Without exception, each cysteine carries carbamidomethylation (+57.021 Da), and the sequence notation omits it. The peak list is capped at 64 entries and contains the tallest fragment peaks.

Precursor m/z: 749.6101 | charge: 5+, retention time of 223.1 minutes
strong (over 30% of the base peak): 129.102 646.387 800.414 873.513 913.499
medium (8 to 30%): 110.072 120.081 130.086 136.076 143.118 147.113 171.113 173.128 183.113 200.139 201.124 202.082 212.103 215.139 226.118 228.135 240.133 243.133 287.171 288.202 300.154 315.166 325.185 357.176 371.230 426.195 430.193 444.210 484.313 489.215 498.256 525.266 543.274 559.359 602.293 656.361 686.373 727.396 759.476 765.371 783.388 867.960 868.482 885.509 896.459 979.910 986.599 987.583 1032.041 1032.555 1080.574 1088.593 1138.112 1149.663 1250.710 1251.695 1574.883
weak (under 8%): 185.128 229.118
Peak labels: 147.113 y1 +K, 559.359 y5, 646.387 y6 +S, 759.476 y7 +L, 873.513 y8 +N, 986.599 y9 +L, 1149.663 y10 +Y, 1250.710 y11 +T, 1574.883 y14 +PNL, 867.960 y15++ +C, 1032.041 y18++ +AEK, 1088.593 y19++ +L, 371.230 b3 +KLE, 484.313 b4 +L, 686.373 b6 +SD, 800.414 b7 +N, 913.499 b8 +I, 129.102 y1-H2O, 130.086 y1-NH3, 783.388 b7-NH3, 868.482 b17-NH3++, 885.509 a8, 143.118 internal-GL-CO, 171.113 internal-GL, 173.128 internal-LS-CO, 183.113 internal-LS-H2O, 185.128 internal-LA, 200.139 internal-NI-CO, 201.124 internal-LS, 202.082 internal-SGG, 212.103 internal-PN, 215.139 internal-LT, 228.135 internal-NI, 229.118 internal-EV, 243.133 internal-LE, 300.154 internal-GLE, 315.166 internal-NLS, 325.185 internal-PNL, 357.176 internal-GGLE, 430.193 internal-LSDN, 489.215 internal-AEKC, 136.076 imm(Y)
Putative peptide: KLELSDNIISGGLEVLAEKCPNLTYLNLSGNKIK (prob. 0.99)
Modified residues: only the fixed ones | Calculated mass: 3743.0179 Da | Mass error: -1.0 ppm | Intensity explained: 76% | From protein: Acidic leucine-rich nuclear phosphoprotein 32 family member E (ANP32E, Q9BTT0) | Precursor neutral mass: 3743.014 Da | Order taken from the database: K1-E3, S5-D6, I9-V15, A17-K19, P21-L23, G30-I33

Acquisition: Derived from Homo sapiens. The enzyme used for digestion was trypsin. Fragmentation used: HCD.